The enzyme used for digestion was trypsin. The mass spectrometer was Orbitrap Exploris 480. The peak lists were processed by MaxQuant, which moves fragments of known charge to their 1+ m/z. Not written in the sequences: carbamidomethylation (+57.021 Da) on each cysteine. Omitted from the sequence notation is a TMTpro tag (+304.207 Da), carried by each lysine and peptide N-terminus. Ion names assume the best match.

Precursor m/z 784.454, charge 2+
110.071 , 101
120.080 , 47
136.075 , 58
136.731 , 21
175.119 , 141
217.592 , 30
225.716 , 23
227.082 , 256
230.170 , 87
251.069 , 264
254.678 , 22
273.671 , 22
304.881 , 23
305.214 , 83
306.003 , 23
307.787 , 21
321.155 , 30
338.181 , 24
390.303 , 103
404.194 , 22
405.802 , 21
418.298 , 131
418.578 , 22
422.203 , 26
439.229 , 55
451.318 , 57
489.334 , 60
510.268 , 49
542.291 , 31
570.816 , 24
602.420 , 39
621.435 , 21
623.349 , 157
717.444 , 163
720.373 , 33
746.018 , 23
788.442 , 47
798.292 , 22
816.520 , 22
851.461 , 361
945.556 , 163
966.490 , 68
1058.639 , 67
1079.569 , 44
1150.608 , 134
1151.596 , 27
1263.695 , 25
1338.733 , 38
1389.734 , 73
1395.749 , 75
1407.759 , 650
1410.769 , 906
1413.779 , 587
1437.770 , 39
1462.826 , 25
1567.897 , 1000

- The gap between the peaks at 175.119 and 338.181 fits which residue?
  A residue mass of 163.063, that of tyrosine (Y), matches the observed gap of 163.062.

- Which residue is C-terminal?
  R, that is, arginine.

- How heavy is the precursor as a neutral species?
  (m/z − 1.00728) × 2 = 1566.893 Da.

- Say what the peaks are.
  175.119 is y1, 338.181 is y2, 439.229 is y3, 510.268 is y4, 623.349 is y5, 851.461 is y7, 966.490 is y8, 1079.569 is y9, 1150.608 is y10, 418.298 is b1, 489.334 is b2, 602.420 is b3, 717.444 is b4, 816.520 is b5, 945.556 is b6, 1058.639 is b7, 321.155 is y2-17, 422.203 is y3-17, 390.303 is a1, 1567.897 is precursor, 136.075 is imm Y, 305.214 is whole tag

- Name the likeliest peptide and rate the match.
  - LALDVEIATYR	secure

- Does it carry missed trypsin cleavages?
  None.